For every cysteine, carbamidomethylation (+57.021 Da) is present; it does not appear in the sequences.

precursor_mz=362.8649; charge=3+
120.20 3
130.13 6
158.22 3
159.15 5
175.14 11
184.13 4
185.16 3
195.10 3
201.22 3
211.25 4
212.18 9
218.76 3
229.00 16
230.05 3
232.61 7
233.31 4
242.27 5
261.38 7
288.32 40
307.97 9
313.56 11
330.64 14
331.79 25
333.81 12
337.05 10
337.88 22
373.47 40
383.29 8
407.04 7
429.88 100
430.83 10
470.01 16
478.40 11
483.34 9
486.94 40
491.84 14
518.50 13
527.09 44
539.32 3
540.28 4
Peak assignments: {"y4": 429.88, "b5 or y5": 486.94, "y4 isotope": 430.83}
Putative peptide: EEGGNLGGLIK (0.30); alternatively something else (0.70)
Precursor neutral mass: 1085.573 Da

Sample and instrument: The sample is from Homo sapiens. Sample details: strain: SKOV3; material: cell lysate; health: ovarian cancer; extract: RNA pulldown, in-gel digest. The proteins had been digested by trypsin. The instrument was LTQ Orbitrap Velos. Fragment m/z values are accurate only to about 0.5.